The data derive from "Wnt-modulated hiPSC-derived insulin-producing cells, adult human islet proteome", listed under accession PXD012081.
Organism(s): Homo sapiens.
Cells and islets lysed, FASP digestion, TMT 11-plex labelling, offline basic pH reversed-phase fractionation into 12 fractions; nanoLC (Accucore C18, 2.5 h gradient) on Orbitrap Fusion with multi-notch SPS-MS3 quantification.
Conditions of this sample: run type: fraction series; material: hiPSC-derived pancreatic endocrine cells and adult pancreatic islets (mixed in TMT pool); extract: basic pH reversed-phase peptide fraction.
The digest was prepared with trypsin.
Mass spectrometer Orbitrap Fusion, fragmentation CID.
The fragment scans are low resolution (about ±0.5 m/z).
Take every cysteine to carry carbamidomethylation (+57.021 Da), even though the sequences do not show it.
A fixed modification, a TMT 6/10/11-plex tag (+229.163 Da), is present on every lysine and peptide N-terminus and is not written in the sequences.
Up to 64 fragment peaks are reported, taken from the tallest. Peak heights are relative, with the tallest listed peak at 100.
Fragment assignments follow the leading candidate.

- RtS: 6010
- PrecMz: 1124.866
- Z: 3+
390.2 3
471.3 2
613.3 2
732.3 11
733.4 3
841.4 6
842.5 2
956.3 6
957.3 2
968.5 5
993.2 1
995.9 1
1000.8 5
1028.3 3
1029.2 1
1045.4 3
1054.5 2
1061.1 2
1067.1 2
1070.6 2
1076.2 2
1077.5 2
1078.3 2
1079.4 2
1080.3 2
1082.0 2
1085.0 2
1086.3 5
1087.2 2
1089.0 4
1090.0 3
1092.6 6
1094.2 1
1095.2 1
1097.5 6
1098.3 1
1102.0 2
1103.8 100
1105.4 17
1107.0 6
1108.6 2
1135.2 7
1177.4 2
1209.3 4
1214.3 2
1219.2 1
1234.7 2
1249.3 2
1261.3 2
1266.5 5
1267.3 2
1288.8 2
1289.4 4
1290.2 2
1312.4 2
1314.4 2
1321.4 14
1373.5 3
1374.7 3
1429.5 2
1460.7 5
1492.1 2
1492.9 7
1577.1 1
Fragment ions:
mz,ion
390.2,y4
732.3,y8
1373.5,y15
1209.3,y25^2
1266.5,y26^2 +D
841.4,b6
956.3,b7 +D
1077.5,b19^2
1321.4,b24^2
1492.1,b28^2
733.4,y8 M+1
842.5,b6 M+1
957.3,b7 M+1
1374.7,y15 M+1
Proposed peptides:
* LQAALDDEEAGGRPAM(ox)EPGN(deam)GSLDLGGDSAGR	40%